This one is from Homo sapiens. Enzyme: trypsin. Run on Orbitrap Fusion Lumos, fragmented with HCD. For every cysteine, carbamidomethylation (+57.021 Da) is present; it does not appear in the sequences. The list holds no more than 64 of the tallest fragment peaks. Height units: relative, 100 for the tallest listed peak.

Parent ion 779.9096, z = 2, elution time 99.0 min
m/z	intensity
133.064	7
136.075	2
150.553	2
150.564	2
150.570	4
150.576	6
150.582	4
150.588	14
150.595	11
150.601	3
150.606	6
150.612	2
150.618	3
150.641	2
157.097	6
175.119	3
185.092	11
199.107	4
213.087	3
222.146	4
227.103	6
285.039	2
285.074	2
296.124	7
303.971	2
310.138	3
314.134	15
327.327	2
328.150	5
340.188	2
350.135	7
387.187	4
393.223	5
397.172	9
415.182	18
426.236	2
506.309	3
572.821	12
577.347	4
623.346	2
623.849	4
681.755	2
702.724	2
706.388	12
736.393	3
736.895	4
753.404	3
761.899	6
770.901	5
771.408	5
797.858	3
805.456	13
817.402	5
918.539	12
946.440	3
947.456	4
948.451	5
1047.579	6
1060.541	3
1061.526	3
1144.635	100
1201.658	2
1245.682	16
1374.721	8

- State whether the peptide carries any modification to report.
  Yes, the peptide has deamidation on Q3.

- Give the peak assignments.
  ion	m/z
y1	175.119
y3	393.223
y4	506.309
y5	577.347
y6	706.388
y7	805.456
y8	918.539
y9	1047.579
y10	1144.635
y10++	572.821
y11	1245.682
y11++	623.346
y12	1374.721
y13++	736.393
b2	185.092
b3	314.134
b4	415.182
b3-H2O	296.124
b4-H2O	397.172
a2	157.097
a4	387.187
precursor-H2O++	770.901
int. TP	199.107
int. PQ(+0.98)	227.103
int. PQ(+0.98)T-H2O	310.138
int. PQ(+0.98)T	328.150
int. PEL	340.188
y13++ isotope	736.895
precursor-H2O++ isotope	771.408

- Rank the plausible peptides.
  1. SPQ(+0.98)TPELVEALAFR (high)